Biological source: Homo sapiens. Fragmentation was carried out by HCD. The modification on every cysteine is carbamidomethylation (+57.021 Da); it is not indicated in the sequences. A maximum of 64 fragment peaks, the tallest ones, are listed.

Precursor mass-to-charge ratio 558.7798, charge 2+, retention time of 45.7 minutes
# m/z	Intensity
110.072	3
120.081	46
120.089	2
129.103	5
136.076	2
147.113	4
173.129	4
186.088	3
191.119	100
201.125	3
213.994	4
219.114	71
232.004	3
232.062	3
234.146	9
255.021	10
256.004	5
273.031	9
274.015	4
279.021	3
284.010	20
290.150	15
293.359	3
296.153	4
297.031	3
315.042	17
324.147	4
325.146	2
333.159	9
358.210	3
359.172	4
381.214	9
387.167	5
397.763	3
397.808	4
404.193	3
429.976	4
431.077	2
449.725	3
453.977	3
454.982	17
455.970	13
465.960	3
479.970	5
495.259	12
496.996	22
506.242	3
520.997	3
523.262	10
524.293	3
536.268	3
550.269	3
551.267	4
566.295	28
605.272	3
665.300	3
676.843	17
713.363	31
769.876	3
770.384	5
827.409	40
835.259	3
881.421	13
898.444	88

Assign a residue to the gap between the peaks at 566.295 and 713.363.
A gap of 147.068 fits phenylalanine (F), residue mass 147.068.

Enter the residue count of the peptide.
Peptide length = 10 residues.

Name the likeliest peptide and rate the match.
AFANFANFSK (prob. 99%)

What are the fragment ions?
a2 191.119; y8 898.444; b2 219.114; immonium F 120.081; y7 827.409; y6 713.363; y5 566.295; b3 290.150; y8-NH3 881.421; y4 495.259; y9^2 523.262; y2 234.146; int. FAN 333.159; y3 381.214; b4-NH3 387.167; y1-H2O 129.103; y1 147.113; b5 551.267; b4 404.193; y8^2 449.725; int. AN 186.088; b6-NH3 605.272; precursor-NH3^2 550.269

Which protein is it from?
Clathrin interactor 1 (CLINT1, Q14677), residues 616 to 625.

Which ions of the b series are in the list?
b2, b3, b4 and b5.